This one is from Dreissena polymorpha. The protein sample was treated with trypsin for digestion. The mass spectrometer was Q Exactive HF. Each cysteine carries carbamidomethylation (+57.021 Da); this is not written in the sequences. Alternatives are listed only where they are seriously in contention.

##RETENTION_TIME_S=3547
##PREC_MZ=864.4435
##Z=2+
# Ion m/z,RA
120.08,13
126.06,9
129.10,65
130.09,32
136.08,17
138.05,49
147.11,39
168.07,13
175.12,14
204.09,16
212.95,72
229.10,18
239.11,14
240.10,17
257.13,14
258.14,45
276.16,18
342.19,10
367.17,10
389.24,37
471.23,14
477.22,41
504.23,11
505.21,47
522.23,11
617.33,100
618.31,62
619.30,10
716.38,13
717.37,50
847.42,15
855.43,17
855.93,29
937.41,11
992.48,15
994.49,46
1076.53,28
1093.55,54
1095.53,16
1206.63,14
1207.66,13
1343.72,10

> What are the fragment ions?
y1 +K (147.11); y2 +E (276.16); y3 +L (389.24); y5 +PM (617.33); y7 +ET (847.42); y8 +F (994.49); y9 +V (1093.55); y10 +L (1206.63); y11 +H (1343.72); b2 +QQ (257.13); b4 +QH (522.23); y1-H2O (129.10); y1-NH3 (130.09); y2-H2O (258.14); y9-NH3 (1076.53); b2-H2O (239.11); b2-NH3 (240.10); b3-H2O (367.17); b4-H2O (504.23); b4-NH3 (505.21); b5-NH3 (618.31); b6-H2O (716.38); b6-NH3 (717.37); b8-H2O (992.48); parent-H2O++ (855.43); parent-NH3++ (855.93); internal PM (229.10); internal PML (342.19); internal PMLE (471.23); imm F (120.08)

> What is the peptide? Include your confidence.
QQQHLVFETPMLEK (prob. 99%)

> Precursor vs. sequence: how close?
A theoretical m/z of 864.4429 puts the error at +0.7 ppm.

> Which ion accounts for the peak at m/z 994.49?
The ion y8 gives the peak at m/z 994.49; it corresponds to the last 8 residues (FETPMLEK), charge 1+.

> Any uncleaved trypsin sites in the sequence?
None were missed.

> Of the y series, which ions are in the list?
y1, y2, y3, y5, y7, y8, y9, y10 and y11.